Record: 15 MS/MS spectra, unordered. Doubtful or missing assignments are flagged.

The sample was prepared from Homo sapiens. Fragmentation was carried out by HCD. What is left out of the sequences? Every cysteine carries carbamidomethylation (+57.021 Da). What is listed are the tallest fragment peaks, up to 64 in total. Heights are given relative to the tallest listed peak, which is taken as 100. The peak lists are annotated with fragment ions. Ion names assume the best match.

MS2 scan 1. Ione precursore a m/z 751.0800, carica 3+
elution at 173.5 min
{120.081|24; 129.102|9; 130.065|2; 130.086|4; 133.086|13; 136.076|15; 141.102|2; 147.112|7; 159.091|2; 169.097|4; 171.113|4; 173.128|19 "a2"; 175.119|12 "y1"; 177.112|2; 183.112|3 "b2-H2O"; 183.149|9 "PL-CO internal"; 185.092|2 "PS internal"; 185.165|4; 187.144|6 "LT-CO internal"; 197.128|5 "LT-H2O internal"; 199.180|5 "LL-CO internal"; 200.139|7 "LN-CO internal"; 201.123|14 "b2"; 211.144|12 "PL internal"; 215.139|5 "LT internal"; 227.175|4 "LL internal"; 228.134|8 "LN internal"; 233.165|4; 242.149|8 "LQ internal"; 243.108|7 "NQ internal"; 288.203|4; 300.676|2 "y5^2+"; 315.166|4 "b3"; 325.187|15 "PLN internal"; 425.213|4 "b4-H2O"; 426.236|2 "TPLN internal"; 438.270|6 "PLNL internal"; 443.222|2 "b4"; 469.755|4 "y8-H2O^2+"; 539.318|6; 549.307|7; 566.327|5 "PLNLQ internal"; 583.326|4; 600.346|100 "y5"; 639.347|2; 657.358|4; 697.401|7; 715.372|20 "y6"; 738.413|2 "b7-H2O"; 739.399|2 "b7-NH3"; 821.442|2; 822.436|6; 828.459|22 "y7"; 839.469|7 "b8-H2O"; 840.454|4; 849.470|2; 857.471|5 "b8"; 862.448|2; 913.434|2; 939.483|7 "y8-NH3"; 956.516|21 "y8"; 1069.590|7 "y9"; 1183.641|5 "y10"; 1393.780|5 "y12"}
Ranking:
- TVNQSLLTPLNLQIDPSIQR selected as M+1 (90%)

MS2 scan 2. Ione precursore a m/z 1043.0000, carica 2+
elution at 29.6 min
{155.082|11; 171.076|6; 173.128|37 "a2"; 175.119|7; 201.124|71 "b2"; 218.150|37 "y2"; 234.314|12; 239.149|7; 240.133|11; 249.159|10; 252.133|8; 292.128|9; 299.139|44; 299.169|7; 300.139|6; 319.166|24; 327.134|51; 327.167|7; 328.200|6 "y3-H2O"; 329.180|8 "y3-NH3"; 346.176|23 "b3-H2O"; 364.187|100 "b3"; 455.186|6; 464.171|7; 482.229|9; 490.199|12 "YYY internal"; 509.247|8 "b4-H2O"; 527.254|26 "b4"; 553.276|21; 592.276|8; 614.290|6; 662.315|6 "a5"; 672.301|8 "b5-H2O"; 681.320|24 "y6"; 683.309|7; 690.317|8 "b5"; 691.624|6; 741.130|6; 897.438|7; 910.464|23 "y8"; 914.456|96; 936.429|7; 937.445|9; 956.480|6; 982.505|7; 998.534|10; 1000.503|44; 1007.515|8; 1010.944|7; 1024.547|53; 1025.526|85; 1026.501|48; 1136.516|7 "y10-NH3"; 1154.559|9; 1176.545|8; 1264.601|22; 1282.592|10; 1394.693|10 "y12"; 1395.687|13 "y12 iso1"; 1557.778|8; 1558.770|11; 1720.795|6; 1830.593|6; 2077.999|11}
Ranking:
- SLYYYIQQDTKGDYQKA selected as M+1 (55%)
- SLYYYIQ(deam)QDTKGDYQKA (25%)
- SLYYYIQQ(deam)DTKGDYQKA (10%)

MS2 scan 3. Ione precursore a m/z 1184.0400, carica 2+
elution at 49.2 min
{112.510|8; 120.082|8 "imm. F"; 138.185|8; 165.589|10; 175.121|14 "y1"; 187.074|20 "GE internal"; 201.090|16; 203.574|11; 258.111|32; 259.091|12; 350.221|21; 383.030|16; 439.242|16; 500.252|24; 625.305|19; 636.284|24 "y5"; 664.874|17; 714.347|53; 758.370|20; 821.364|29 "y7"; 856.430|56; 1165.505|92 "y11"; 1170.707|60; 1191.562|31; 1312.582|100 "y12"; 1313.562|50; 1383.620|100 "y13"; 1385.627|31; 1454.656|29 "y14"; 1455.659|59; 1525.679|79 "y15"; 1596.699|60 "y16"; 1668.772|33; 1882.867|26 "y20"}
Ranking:
- (carb)-EAVAASGAAAAAAFGESAGQMSNER (90%)
Precursor mass error: +4.1 ppm

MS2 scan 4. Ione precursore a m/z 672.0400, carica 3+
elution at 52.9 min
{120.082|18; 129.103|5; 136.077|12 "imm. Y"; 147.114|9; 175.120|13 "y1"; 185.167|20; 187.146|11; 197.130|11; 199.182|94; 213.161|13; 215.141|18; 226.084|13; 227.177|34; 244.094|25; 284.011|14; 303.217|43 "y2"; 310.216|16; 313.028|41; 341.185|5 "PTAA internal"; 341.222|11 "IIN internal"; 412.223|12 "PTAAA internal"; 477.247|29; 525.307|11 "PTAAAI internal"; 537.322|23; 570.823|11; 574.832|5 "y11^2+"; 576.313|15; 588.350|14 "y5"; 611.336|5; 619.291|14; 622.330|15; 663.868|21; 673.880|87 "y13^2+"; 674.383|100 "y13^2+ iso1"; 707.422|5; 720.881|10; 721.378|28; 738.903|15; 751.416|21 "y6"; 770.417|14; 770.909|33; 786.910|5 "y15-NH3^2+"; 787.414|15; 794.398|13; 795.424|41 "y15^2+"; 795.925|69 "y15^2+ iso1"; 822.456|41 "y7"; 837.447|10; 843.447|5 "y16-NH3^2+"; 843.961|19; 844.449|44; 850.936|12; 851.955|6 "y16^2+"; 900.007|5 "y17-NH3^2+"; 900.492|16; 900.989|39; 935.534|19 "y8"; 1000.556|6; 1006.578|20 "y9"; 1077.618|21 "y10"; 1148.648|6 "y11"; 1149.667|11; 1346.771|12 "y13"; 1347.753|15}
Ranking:
- (ac)-RIINEPTAAAIAYGLDKR (90%)
Precursor mass error: -1.3 ppm

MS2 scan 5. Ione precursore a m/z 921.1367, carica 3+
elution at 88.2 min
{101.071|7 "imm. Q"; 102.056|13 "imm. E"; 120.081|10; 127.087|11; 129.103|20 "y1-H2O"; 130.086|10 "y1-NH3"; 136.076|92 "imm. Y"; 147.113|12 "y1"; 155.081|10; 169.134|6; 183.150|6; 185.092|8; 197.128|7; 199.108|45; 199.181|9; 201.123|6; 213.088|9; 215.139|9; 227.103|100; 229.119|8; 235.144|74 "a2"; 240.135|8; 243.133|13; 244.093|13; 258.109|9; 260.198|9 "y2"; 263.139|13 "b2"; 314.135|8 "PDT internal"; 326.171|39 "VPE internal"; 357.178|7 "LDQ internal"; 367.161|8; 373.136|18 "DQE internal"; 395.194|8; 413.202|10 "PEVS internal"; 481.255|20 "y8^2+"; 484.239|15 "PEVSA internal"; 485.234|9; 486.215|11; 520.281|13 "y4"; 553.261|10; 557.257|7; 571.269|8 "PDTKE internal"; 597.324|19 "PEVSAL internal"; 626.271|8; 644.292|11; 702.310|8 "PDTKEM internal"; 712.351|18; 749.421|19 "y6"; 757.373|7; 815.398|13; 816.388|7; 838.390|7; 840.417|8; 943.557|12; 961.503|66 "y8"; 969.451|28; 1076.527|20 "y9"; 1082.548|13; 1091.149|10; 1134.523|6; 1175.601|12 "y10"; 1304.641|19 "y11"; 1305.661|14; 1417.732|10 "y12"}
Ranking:
- YVPEVSALDQEIIEVDPDTKEMLK (90%)
Precursor mass error: +3.7 ppm

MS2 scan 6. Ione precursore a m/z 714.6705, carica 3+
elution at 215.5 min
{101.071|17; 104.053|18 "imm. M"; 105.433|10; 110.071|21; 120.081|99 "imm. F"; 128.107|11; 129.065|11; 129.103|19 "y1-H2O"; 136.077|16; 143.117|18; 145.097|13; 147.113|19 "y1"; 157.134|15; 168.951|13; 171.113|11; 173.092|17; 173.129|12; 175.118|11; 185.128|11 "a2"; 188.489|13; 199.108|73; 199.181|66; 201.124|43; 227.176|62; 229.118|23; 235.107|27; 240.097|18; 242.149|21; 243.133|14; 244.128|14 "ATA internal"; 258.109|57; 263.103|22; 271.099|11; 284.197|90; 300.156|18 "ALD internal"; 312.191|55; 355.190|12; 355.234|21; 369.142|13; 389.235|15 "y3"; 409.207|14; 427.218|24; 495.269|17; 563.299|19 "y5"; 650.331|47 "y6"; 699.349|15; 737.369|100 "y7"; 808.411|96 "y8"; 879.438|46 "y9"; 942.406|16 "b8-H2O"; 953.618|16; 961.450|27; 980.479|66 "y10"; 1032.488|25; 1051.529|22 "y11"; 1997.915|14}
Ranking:
- (ac)-VALDFENEMATAASSSSLEK (90%)
Precursor mass error: +2.9 ppm

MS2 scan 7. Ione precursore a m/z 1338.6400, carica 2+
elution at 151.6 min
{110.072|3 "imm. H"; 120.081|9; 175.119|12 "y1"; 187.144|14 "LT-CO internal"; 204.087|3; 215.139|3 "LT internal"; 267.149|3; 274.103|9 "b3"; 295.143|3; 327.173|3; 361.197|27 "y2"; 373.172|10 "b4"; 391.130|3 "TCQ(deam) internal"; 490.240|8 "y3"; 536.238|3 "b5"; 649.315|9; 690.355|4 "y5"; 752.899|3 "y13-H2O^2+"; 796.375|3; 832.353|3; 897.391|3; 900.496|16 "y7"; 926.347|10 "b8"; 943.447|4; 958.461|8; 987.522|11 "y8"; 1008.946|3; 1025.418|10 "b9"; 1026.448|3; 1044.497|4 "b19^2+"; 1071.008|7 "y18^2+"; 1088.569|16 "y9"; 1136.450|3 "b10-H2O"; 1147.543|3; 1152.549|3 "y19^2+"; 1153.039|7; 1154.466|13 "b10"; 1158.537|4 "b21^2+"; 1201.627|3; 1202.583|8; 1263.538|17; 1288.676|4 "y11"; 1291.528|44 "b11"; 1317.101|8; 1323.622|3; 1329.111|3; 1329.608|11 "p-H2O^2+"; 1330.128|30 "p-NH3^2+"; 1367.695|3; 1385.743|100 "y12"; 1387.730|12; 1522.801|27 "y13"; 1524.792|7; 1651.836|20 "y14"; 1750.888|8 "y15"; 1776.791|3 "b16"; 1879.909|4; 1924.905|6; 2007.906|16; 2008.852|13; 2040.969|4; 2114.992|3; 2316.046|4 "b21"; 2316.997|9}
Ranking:
- SGEVYTCQ(deam)VEHPSLTSPLTVEWR (99%)
Precursor mass error: +4.4 ppm

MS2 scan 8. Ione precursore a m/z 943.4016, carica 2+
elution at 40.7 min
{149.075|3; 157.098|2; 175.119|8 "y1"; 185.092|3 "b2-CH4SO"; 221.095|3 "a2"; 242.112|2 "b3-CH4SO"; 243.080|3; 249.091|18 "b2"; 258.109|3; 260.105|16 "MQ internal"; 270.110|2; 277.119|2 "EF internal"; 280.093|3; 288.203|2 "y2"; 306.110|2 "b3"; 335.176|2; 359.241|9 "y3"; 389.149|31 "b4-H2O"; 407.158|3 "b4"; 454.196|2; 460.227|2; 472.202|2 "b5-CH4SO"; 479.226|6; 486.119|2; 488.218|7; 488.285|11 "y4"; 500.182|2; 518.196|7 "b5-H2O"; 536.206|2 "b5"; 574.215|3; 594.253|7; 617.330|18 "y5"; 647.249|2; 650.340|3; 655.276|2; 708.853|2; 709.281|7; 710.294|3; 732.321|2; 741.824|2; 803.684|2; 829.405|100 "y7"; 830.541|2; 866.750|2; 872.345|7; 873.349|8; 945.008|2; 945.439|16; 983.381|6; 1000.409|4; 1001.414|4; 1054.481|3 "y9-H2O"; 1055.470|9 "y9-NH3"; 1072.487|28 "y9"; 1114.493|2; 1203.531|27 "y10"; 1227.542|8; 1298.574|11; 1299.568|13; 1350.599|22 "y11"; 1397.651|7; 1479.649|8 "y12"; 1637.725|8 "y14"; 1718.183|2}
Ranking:
- M(ox)TGTEFMQDPDEEALR (99%)
Precursor mass error: +0.9 ppm

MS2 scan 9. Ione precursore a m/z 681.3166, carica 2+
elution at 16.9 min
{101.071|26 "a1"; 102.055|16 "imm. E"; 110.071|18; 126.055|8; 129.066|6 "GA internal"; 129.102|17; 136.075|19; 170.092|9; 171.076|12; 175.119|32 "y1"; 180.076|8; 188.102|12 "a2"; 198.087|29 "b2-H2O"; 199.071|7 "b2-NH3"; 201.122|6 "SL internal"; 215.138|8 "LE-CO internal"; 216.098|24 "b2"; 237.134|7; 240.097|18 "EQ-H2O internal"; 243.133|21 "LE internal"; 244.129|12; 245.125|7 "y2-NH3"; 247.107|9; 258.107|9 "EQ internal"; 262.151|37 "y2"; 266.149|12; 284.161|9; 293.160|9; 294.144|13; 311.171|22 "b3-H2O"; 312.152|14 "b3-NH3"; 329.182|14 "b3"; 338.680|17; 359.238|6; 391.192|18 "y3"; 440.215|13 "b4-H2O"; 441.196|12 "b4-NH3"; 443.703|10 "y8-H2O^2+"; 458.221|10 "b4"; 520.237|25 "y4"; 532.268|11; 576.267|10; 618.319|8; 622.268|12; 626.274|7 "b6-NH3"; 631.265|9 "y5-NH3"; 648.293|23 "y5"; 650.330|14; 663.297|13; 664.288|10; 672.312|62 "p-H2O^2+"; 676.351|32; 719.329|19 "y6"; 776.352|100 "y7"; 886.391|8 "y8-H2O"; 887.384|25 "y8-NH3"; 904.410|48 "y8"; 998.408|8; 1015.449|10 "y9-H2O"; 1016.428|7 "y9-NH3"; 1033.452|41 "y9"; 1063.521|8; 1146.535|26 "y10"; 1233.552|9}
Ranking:
- QSLEQGAQEESR (99%)
Precursor mass error: -2.4 ppm

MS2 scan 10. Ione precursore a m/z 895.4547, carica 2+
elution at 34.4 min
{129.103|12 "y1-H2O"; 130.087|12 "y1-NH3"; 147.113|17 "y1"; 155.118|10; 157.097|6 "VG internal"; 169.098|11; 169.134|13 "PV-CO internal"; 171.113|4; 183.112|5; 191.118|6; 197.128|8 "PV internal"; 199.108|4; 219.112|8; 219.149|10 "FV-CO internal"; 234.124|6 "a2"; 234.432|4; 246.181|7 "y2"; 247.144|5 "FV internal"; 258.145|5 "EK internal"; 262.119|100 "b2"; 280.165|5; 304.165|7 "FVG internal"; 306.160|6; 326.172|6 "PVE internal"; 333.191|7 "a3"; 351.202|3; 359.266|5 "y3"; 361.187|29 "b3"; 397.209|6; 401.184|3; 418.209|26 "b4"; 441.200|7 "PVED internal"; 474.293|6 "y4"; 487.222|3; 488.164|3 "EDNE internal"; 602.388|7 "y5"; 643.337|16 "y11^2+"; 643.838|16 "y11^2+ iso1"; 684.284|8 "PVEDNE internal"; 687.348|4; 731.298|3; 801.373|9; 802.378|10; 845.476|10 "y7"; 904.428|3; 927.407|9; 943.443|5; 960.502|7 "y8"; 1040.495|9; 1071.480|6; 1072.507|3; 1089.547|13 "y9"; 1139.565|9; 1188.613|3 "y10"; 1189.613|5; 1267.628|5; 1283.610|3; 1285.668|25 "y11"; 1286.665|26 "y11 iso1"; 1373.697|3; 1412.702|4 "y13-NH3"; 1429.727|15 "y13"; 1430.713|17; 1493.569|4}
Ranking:
- (carb)-AFVGSPVEDNEKDLVK (99%)
Precursor mass error: +3.0 ppm

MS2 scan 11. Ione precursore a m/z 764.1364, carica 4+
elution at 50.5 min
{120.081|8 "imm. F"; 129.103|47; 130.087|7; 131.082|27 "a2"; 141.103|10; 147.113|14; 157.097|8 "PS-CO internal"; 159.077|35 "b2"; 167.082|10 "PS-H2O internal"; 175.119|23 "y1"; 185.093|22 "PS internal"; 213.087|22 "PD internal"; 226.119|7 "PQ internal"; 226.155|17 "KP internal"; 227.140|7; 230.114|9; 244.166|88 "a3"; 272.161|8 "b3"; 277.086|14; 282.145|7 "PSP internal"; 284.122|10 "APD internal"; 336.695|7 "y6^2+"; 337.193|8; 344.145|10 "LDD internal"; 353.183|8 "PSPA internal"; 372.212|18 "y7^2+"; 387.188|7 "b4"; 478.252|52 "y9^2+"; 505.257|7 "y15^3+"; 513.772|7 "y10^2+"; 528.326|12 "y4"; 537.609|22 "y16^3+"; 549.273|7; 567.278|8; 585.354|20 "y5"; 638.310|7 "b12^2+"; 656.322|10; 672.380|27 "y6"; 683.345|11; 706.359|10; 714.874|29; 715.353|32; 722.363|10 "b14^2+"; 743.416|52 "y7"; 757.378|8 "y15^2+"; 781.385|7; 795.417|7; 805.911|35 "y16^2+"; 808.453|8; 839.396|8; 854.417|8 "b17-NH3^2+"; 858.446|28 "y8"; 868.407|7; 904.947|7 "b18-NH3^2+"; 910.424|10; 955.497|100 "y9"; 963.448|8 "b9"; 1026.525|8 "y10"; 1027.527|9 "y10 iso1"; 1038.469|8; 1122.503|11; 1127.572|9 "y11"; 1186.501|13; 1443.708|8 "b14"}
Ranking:
- SALDDFDKAKPSPAPPSTTTAPDASGPQKR (99%)
Precursor mass error: +2.1 ppm

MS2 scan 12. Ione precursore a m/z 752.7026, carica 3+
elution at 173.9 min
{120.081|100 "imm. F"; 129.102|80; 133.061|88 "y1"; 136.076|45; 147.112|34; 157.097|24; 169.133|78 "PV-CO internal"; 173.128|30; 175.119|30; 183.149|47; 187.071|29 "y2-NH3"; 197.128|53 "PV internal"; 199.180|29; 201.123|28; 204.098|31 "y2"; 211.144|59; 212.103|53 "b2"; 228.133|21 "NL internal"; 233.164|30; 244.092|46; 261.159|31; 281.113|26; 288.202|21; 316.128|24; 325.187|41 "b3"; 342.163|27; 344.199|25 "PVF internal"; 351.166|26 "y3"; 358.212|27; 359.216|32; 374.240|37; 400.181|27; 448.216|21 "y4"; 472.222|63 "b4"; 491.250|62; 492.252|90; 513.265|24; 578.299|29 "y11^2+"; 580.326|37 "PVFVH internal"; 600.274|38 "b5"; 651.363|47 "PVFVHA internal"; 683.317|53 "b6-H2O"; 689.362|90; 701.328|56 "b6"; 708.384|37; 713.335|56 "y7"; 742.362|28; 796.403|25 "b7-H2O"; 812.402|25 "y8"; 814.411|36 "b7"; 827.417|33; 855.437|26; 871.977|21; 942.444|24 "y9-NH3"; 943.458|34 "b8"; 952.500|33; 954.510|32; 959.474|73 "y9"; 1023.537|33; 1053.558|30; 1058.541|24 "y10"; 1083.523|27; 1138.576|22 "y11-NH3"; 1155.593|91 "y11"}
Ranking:
- PNLM(ox)QTLEGTPVFVHAGPFAN (99%)
Precursor mass error: -8.2 ppm

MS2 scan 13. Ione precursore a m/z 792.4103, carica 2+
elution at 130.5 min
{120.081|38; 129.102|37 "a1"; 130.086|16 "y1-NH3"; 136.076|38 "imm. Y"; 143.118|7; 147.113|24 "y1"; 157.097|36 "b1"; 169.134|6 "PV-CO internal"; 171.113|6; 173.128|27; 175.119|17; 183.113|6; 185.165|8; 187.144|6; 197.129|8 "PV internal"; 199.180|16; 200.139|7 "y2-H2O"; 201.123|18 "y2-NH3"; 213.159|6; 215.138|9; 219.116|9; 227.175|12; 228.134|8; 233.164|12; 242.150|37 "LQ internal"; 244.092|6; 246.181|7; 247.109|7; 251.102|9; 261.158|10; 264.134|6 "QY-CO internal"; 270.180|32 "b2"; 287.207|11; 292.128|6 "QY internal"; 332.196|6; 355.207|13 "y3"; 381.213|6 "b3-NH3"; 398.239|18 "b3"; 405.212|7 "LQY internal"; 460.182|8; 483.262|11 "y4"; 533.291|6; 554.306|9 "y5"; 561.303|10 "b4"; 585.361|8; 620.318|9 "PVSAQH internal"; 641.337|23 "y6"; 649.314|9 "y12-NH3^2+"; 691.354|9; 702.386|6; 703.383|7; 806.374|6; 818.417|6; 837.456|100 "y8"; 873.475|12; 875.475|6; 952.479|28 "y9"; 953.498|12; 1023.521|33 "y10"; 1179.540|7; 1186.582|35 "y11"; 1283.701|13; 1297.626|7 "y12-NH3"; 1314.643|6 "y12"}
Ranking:
- (carb)-LLQYADPVSAQHAK (99%)
Precursor mass error: -2.7 ppm

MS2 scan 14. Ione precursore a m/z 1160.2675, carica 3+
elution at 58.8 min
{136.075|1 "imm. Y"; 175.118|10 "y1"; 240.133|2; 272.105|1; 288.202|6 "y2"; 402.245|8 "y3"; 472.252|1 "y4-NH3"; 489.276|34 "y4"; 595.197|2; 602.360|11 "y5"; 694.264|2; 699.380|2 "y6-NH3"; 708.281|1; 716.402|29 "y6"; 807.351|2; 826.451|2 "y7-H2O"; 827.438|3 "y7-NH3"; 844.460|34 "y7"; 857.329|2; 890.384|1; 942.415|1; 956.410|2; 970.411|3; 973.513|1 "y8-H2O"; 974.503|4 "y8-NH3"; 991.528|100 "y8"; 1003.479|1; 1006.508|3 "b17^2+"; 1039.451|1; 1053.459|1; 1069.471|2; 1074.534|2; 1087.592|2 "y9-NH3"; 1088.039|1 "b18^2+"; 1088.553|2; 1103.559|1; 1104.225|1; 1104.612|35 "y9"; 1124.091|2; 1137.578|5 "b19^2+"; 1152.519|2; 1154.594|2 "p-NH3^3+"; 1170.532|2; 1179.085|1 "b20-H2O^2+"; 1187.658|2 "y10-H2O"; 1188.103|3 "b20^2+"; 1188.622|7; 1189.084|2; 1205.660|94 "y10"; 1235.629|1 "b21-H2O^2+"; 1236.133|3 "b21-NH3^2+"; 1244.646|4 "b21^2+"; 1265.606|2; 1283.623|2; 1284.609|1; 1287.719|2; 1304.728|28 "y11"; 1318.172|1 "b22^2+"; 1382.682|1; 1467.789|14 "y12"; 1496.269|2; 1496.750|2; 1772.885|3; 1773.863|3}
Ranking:
- (pyro)-QELLEELPILYNSRIGCYVTIFQNISNLR (90%)
Precursor mass error: -4.6 ppm

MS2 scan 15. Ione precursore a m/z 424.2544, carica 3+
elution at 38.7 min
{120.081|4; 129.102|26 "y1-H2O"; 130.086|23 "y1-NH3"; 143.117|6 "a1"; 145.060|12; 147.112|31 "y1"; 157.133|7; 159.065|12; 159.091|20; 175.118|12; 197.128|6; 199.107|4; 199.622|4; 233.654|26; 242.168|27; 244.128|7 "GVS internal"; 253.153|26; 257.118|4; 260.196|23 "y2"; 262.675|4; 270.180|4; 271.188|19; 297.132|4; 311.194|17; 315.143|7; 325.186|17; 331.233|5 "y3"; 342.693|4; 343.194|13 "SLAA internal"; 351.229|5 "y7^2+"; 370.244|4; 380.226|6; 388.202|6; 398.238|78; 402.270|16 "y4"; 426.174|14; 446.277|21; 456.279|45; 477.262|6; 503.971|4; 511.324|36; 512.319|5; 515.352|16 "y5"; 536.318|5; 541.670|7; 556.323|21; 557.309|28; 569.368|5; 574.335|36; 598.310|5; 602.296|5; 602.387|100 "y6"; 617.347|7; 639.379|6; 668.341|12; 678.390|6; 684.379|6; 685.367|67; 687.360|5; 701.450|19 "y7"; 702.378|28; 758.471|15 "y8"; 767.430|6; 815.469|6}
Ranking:
- (ac)-KERGGVSLAALK (99%)
Precursor mass error: +0.7 ppm